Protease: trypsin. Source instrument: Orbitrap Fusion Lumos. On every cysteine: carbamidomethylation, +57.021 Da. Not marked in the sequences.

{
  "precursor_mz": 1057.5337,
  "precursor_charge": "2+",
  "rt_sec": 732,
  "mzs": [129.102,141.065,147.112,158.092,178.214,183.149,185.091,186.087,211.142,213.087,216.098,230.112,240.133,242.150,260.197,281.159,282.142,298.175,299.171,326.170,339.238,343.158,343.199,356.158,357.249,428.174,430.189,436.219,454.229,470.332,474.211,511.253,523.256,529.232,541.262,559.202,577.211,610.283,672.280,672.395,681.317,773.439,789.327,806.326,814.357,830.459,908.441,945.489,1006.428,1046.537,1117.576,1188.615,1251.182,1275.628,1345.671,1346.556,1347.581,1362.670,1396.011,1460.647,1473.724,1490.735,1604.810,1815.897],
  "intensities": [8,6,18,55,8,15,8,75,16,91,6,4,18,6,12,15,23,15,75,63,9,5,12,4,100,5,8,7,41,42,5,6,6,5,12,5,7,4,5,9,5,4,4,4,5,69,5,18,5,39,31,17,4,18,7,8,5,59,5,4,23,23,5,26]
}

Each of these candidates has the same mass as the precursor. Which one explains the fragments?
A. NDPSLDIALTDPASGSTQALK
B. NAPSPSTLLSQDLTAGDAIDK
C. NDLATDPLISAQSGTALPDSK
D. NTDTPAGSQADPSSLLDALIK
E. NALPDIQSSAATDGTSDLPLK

(E)
Count the b and y ions that match: 2 for A, 2 for B, 2 for C, 4 for D and 19 for E.

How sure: 0.99
Ions assigned:
129.102	y1-H2O
147.112	y1
158.092	a2
183.149	int. LP-CO
185.091	int. PD-CO
186.087	b2
211.142	int. LP
213.087	int. PD
216.098	int. QS
230.112	int. SAA
242.150	int. IQ
260.197	y2
281.159	b3-H2O
282.142	b3-NH3
299.171	b3
326.170	int. LPD
339.238	y3-H2O
357.249	y3
454.229	int. PDIQ
470.332	y4
511.253	b5
541.262	int. PDIQS
672.395	y6
773.439	y7
830.459	y8
908.441	y18²⁺
945.489	y9
1046.537	y10
1117.576	y11
1188.615	y12
1275.628	y13
1362.670	y14
1490.735	y15
1815.897	y18